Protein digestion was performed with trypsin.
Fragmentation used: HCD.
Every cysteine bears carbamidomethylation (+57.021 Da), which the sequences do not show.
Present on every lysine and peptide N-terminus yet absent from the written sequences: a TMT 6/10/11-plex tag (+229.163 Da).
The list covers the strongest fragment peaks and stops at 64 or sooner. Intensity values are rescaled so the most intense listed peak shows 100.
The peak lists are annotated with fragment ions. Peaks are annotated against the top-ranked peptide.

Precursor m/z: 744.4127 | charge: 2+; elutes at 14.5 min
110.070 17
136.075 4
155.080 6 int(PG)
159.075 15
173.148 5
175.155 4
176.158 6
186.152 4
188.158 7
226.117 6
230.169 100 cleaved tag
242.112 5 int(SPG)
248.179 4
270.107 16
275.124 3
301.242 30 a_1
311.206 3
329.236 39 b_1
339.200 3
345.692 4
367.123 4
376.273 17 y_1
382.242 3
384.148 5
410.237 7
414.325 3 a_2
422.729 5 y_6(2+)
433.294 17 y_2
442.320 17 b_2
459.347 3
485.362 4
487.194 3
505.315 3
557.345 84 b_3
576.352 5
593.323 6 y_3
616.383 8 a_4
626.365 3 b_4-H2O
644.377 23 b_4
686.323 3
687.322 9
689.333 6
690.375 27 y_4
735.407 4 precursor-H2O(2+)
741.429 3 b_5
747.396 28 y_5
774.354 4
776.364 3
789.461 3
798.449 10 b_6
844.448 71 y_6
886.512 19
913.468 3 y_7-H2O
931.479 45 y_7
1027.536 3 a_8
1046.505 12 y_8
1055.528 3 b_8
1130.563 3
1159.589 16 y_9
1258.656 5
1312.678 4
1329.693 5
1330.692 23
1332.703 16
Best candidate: VLDSPGPCGK (high)
PTMs: only the fixed ones; Formula: C59[13C]8H112N14[15N]2O19S; Calculated monoisotopic mass: 1486.8219 Da; Matched intensity: 71%; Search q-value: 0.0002; Measured neutral mass: 1486.811 Da; Order taken from the database: none